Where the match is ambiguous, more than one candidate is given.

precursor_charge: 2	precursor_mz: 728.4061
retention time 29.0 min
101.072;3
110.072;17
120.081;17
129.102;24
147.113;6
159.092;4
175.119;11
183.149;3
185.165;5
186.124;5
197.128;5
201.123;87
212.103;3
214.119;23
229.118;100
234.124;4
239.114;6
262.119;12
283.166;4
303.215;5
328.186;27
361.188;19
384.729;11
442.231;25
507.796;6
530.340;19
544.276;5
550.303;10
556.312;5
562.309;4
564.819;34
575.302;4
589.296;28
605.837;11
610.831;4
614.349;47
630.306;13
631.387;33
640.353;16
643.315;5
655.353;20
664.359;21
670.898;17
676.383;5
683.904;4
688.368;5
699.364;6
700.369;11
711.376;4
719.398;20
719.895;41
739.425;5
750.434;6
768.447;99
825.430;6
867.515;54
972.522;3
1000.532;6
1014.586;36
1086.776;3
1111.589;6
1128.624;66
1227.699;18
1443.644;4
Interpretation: DIVNFVHTNLRK
Chance of being right: 99%
Mods: none | Matched intensity: 85% | Residues the ladder does not order: N9-L10
Peak labels:
- 110.072: Imm-H
- 120.081: Imm-F
- 129.102: y1-H2O
- 147.113: y1
- 186.124: int VN-CO
- 201.123: a2
- 214.119: int VN
- 229.118: b2
- 234.124: int NF-CO
- 239.114: int HT
- 262.119: int NF
- 303.215: y2
- 328.186: b3
- 361.188: int VNF
- 384.729: y6^2+
- 442.231: b4
- 507.796: y8^2+
- 530.340: y4
- 556.312: y9-NH3^2+
- 564.819: y9^2+
- 589.296: b5
- 605.837: y10-NH3^2+
- 614.349: y10^2+
- 631.387: y5
- 655.353: b11^2+
- 670.898: y11^2+
- 688.368: b6
- 719.398: parent-H2O^2+
- 719.895: parent-NH3^2+
- 750.434: y6-H2O
- 768.447: y6
- 825.430: b7
- 867.515: y7
- 1014.586: y8
- 1111.589: y9-NH3
- 1128.624: y9
- 1227.699: y10

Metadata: The sample originates from Homo sapiens. Sample details: run type: fraction series; strain: MHCC97H; material: cells; health: hepatocellular carcinoma; method: Q Exactive, data-dependent LC-MS/MS; fraction: fraction 16. The fragments were produced by HCD.